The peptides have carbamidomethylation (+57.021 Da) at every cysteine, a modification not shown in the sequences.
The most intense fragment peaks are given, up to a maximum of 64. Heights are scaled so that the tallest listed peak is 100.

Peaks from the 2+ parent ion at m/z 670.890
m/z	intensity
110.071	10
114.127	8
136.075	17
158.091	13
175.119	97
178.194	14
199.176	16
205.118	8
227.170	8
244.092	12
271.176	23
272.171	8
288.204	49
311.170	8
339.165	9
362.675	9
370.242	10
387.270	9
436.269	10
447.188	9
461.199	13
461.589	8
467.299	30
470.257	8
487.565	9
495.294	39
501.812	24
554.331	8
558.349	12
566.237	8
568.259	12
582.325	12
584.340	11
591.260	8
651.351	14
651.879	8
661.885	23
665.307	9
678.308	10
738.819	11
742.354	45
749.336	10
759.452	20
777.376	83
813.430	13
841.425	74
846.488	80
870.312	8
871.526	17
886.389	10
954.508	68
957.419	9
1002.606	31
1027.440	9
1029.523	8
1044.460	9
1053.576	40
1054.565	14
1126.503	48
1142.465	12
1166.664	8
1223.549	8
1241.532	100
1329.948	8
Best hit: [+28.0313]-ASGLQPCVIVIR (prob. 90%)
Elemental formula: C59H105N17O16S; Calculated mass: 1339.7646 Da; Matched intensity: 38%; Organism: Mus musculus; Neutral mass: 1339.765 Da; Order not fixed by the main ion series: A1-P6
Annotated peaks:
110.071	10	?
114.127	8	?
136.075	17	?
158.091	13	y1-NH3
175.119	97	y1
178.194	14	?
199.176	16	?
205.118	8	?
227.170	8	?
244.092	12	?
271.176	23	y2-NH3
272.171	8	?
288.204	49	y2
311.170	8	?
339.165	9	?
362.675	9	?
370.242	10	y3-NH3
387.270	9	y3
436.269	10	?
447.188	9	?
461.199	13	?
461.589	8	?
467.299	30	?
470.257	8	?
487.565	9	?
495.294	39	?
501.812	24	?
554.331	8	a6
558.349	12	?
566.237	8	?
568.259	12	?
582.325	12	b6
584.340	11	?
591.260	8	?
651.351	14	?
651.879	8	?
661.885	23	prec-H2O 2+
665.307	9	?
678.308	10	?
738.819	11	?
742.354	45	b7
749.336	10	?
759.452	20	y6
777.376	83	?
813.430	13	a8
841.425	74	b8
846.488	80	?
870.312	8	?
871.526	17	?
886.389	10	?
954.508	68	b9
957.419	9	?
1002.606	31	?
1027.440	9	?
1029.523	8	?
1044.460	9	?
1053.576	40	b10
1054.565	14	?
1126.503	48	?
1142.465	12	?
1166.664	8	b11
1223.549	8	?
1241.532	100	?
1329.948	8	?

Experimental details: The sample material stems from Mus musculus. Experimental condition: strain: C57BL/6; material: primary cortical neurons (embryonic, 7 days in vitro); medium: neurobasal medium with B27; extract: N-terminal peptide enrichment (TAILS); fraction: fraction 1. The digest was prepared with trypsin. MS/MS on LTQ Orbitrap, fragmentation by HCD.